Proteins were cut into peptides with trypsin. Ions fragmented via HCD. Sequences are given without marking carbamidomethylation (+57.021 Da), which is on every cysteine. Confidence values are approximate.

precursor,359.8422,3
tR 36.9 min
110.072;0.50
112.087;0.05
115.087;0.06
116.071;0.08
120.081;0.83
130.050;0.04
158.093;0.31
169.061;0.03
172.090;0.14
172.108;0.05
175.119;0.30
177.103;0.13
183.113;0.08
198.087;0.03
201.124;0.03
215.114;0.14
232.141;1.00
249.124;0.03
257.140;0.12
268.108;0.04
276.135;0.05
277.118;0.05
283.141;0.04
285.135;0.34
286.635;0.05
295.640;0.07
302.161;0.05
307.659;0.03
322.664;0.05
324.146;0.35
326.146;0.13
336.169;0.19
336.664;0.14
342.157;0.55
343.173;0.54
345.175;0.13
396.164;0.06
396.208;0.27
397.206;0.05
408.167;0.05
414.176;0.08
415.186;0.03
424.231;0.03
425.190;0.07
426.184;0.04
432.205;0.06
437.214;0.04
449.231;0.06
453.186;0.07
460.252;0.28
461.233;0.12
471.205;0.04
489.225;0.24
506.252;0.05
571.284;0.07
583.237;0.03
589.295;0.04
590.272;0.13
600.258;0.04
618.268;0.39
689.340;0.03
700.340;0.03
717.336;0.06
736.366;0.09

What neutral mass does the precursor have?
1076.505 Da; that is (m/z − 1.00728) times 3.

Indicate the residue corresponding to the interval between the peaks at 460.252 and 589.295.
A gap of 129.043 fits glutamine (Q) with deamidation, residue mass 129.043.

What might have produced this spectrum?
GFHFQ(deam)VEGR
Estimated confidence: 0.99

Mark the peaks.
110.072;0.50 [immonium H]
112.087;0.05 [immonium R-NH3]
115.087;0.06 [?]
116.071;0.08 [?]
120.081;0.83 [immonium F]
130.050;0.04 [?]
158.093;0.31 [y1-NH3]
169.061;0.03 [?]
172.090;0.14 [y3-H2O²⁺]
172.108;0.05 [?]
175.119;0.30 [y1]
177.103;0.13 [a2]
183.113;0.08 [?]
198.087;0.03 [?]
201.124;0.03 [?]
215.114;0.14 [y2-NH3]
232.141;1.00 [y2]
249.124;0.03 [internal FQ(deam)-CO]
257.140;0.12 [internal FH-CO]
268.108;0.04 [?]
276.135;0.05 [?]
277.118;0.05 [internal FQ(deam)]
283.141;0.04 [?]
285.135;0.34 [internal FH]
286.635;0.05 [y5-NH3²⁺]
295.640;0.07 [?]
302.161;0.05 [?]
307.659;0.03 [?]
322.664;0.05 [?]
324.146;0.35 [b3-H2O]
326.146;0.13 [?]
336.169;0.19 [?]
336.664;0.14 [?]
342.157;0.55 [b3]
343.173;0.54 [y3-H2O]
345.175;0.13 [?]
396.164;0.06 [?]
396.208;0.27 [?]
397.206;0.05 [?]
408.167;0.05 [?]
414.176;0.08 [internal HFQ(deam)]
415.186;0.03 [internal Q(deam)VEG]
424.231;0.03 [?]
425.190;0.07 [?]
426.184;0.04 [?]
432.205;0.06 [internal FHF]
437.214;0.04 [y7²⁺]
449.231;0.06 [?]
453.186;0.07 [?]
460.252;0.28 [y4]
461.233;0.12 [a4]
471.205;0.04 [?]
489.225;0.24 [b4]
506.252;0.05 [?]
571.284;0.07 [y5-H2O]
583.237;0.03 [?]
589.295;0.04 [y5]
590.272;0.13 [a5]
600.258;0.04 [b5-H2O]
618.268;0.39 [b5]
689.340;0.03 [a6]
700.340;0.03 [?]
717.336;0.06 [b6]
736.366;0.09 [y6]

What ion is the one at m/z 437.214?
m/z 437.214, ion y7²⁺, the last 7 residues (HFQVEGR), charge 2+.

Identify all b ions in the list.
b3, b4, b5 and b6.

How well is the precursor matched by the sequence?
With a calculated m/z of 359.8419, the error comes to +0.8 ppm.